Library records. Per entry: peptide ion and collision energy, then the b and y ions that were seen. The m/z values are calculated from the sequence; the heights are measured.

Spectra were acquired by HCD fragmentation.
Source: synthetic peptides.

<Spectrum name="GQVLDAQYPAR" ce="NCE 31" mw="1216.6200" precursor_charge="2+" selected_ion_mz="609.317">
<peaks>
<pt Mz="1032.547" intensity="460" ion="y(9)"/>
<pt Mz="933.479" intensity="850" ion="y(8)"/>
<pt Mz="820.395" intensity="810" ion="y(7)"/>
<pt Mz="705.368" intensity="470" ion="y(6)"/>
<pt Mz="634.331" intensity="160" ion="y(5)"/>
<pt Mz="506.272" intensity="190" ion="y(4)"/>
<pt Mz="398.240" intensity="20" ion="b(4)"/>
<pt Mz="343.209" intensity="240" ion="y(3)"/>
<pt Mz="285.156" intensity="380" ion="b(3)"/>
<pt Mz="186.087" intensity="1000" ion="b(2)"/>
<pt Mz="175.119" intensity="60" ion="y(1)"/>
</peaks>
</Spectrum>

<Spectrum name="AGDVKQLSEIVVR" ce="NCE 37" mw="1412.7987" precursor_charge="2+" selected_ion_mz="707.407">
<peaks>
<pt Mz="1170.720" intensity="30" ion="y(10)"/>
<pt Mz="1071.652" intensity="410" ion="y(9)"/>
<pt Mz="1041.557" intensity="10" ion="b(10)"/>
<pt Mz="943.557" intensity="1000" ion="y(8)"/>
<pt Mz="928.473" intensity="20" ion="b(9)"/>
<pt Mz="815.499" intensity="760" ion="y(7)"/>
<pt Mz="712.399" intensity="40" ion="b(7)"/>
<pt Mz="702.414" intensity="560" ion="y(6)"/>
<pt Mz="615.382" intensity="110" ion="y(5)"/>
<pt Mz="599.315" intensity="130" ion="b(6)"/>
<pt Mz="585.864" intensity="40" ion="y(10)++"/>
<pt Mz="536.330" intensity="150" ion="y(9)++"/>
<pt Mz="486.340" intensity="200" ion="y(4)"/>
<pt Mz="471.256" intensity="30" ion="b(5)"/>
<pt Mz="373.256" intensity="90" ion="y(3)"/>
<pt Mz="343.161" intensity="110" ion="b(4)"/>
<pt Mz="274.187" intensity="60" ion="y(2)"/>
<pt Mz="244.093" intensity="910" ion="b(3)"/>
<pt Mz="175.119" intensity="250" ion="y(1)"/>
<pt Mz="129.066" intensity="80" ion="b(2)"/>
</peaks>
</Spectrum>

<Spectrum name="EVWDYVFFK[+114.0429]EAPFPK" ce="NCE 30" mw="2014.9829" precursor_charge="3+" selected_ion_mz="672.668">
<peaks>
<pt Mz="1486.773" intensity="40" ion="y(11)"/>
<pt Mz="1323.710" intensity="80" ion="y(10)"/>
<pt Mz="1224.641" intensity="540" ion="y(9)"/>
<pt Mz="1077.573" intensity="470" ion="y(8)"/>
<pt Mz="930.504" intensity="480" ion="y(7)"/>
<pt Mz="894.443" intensity="210" ion="y(13)++"/>
<pt Mz="886.920" intensity="40" ion="b(13)++"/>
<pt Mz="801.404" intensity="140" ion="y(12)++"/>
<pt Mz="743.890" intensity="220" ion="y(11)++"/>
<pt Mz="693.288" intensity="60" ion="b(5)"/>
<pt Mz="688.366" intensity="750" ion="y(6)"/>
<pt Mz="662.358" intensity="190" ion="y(10)++"/>
<pt Mz="612.824" intensity="640" ion="y(9)++"/>
<pt Mz="559.324" intensity="500" ion="y(5)"/>
<pt Mz="539.290" intensity="480" ion="y(8)++"/>
<pt Mz="530.225" intensity="40" ion="b(4)"/>
<pt Mz="488.287" intensity="750" ion="y(4)"/>
<pt Mz="465.756" intensity="400" ion="y(7)++"/>
<pt Mz="391.234" intensity="110" ion="y(3)"/>
<pt Mz="244.647" intensity="30" ion="y(4)++"/>
<pt Mz="244.166" intensity="1000" ion="y(2)"/>
<pt Mz="229.118" intensity="250" ion="b(2)"/>
<pt Mz="147.113" intensity="100" ion="y(1)"/>
</peaks>
</Spectrum>

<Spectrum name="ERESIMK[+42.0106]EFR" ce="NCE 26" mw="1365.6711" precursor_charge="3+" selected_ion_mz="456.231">
<peaks>
<pt Mz="916.456" intensity="20" ion="b(7)"/>
<pt Mz="752.376" intensity="590" ion="y(5)"/>
<pt Mz="746.350" intensity="170" ion="b(6)"/>
<pt Mz="621.336" intensity="1000" ion="y(4)"/>
<pt Mz="615.310" intensity="830" ion="b(5)"/>
<pt Mz="502.226" intensity="460" ion="b(4)"/>
<pt Mz="458.731" intensity="10" ion="b(7)++"/>
<pt Mz="451.230" intensity="620" ion="y(3)"/>
<pt Mz="415.194" intensity="20" ion="b(3)"/>
<pt Mz="376.692" intensity="290" ion="y(5)++"/>
<pt Mz="322.187" intensity="310" ion="y(2)"/>
<pt Mz="311.171" intensity="150" ion="y(4)++"/>
<pt Mz="286.151" intensity="20" ion="b(2)"/>
<pt Mz="251.616" intensity="20" ion="b(4)++"/>
<pt Mz="175.119" intensity="80" ion="y(1)"/>
</peaks>
</Spectrum>

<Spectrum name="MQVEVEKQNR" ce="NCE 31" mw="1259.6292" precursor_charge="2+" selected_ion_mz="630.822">
<peaks>
<pt Mz="1129.596" intensity="60" ion="y(9)"/>
<pt Mz="1086.525" intensity="20" ion="b(9)"/>
<pt Mz="1001.537" intensity="1000" ion="y(8)"/>
<pt Mz="972.482" intensity="20" ion="b(8)"/>
<pt Mz="902.469" intensity="760" ion="y(7)"/>
<pt Mz="773.426" intensity="450" ion="y(6)"/>
<pt Mz="716.328" intensity="20" ion="b(6)"/>
<pt Mz="674.358" intensity="390" ion="y(5)"/>
<pt Mz="587.286" intensity="40" ion="b(5)"/>
<pt Mz="565.302" intensity="200" ion="y(9)++"/>
<pt Mz="545.315" intensity="240" ion="y(4)"/>
<pt Mz="501.272" intensity="380" ion="y(8)++"/>
<pt Mz="488.217" intensity="130" ion="b(4)"/>
<pt Mz="451.738" intensity="90" ion="y(7)++"/>
<pt Mz="417.220" intensity="130" ion="y(3)"/>
<pt Mz="387.217" intensity="50" ion="y(6)++"/>
<pt Mz="359.175" intensity="210" ion="b(3)"/>
<pt Mz="289.162" intensity="50" ion="y(2)"/>
<pt Mz="260.106" intensity="920" ion="b(2)"/>
<pt Mz="175.119" intensity="50" ion="y(1)"/>
</peaks>
</Spectrum>

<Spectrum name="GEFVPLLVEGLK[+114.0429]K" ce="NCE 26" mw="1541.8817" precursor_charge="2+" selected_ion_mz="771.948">
<peaks>
<pt Mz="1209.757" intensity="20" ion="y(10)"/>
<pt Mz="1110.688" intensity="1000" ion="y(9)"/>
<pt Mz="1013.635" intensity="30" ion="y(8)"/>
<pt Mz="984.540" intensity="10" ion="b(9)"/>
<pt Mz="900.551" intensity="60" ion="y(7)"/>
<pt Mz="855.497" intensity="20" ion="b(8)"/>
<pt Mz="787.467" intensity="110" ion="y(6)"/>
<pt Mz="756.429" intensity="50" ion="b(7)"/>
<pt Mz="688.399" intensity="80" ion="y(5)"/>
<pt Mz="678.916" intensity="40" ion="y(11)++"/>
<pt Mz="643.345" intensity="20" ion="b(6)"/>
<pt Mz="605.382" intensity="90" ion="y(10)++"/>
<pt Mz="559.356" intensity="70" ion="y(4)"/>
<pt Mz="555.848" intensity="520" ion="y(9)++"/>
<pt Mz="530.261" intensity="10" ion="b(5)"/>
<pt Mz="433.208" intensity="300" ion="b(4)"/>
<pt Mz="389.251" intensity="30" ion="y(2)"/>
<pt Mz="334.140" intensity="790" ion="b(3)"/>
<pt Mz="187.071" intensity="50" ion="b(2)"/>
<pt Mz="147.113" intensity="20" ion="y(1)"/>
</peaks>
</Spectrum>